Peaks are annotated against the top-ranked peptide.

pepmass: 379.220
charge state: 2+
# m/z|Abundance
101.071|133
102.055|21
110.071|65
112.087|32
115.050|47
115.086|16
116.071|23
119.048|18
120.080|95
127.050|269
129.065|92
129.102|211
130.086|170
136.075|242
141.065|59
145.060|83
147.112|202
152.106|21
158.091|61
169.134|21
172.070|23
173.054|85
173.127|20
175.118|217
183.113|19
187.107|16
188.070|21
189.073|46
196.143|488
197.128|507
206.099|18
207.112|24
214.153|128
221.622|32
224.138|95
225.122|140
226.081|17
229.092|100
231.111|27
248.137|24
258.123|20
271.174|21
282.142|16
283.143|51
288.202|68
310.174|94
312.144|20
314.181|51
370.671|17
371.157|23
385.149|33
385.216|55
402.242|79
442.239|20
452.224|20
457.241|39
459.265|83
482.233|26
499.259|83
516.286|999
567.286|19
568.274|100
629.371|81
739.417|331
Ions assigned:
  516.286 y5
  175.118 y1
  225.122 b2-NH3
  101.071 a1
  214.153 a2
  229.092 GGN internal
  224.138 b2-H2O
  499.259 y5-NH3
  459.265 y4
  629.371 y6
  402.242 y3
  288.202 y2
  158.091 y1-NH3
  385.216 y3-NH3
  221.622 y4-NH3++
  112.087 Imm-R-NH3
  271.174 a3
  442.239 y4-NH3
  452.224 b5-H2O
  282.142 b3-NH3
Shortlist:
  QLGGNLR (very high)
Calculated mass: 756.4242 Da; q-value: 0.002; Protein: low-specificity L-threonine aldolase (DASC09_050050, A0AAV5QSV1); Location: 235-241; Order not shown by the fragments: none

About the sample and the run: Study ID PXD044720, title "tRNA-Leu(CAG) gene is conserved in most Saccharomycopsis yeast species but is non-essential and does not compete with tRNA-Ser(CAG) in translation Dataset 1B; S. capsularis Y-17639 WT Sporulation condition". This one is from Saccharomycopsis capsularis. Conditions of this sample: strain: Y-17639; genotype: wild type; material: cells; medium: YM agar; time: 24 days; condition: sporulation. The digest was prepared with trypsin. Mass spectrometer used: Q Exactive. Where isotope peaks gave a fragment's charge, it was converted to its singly charged m/z.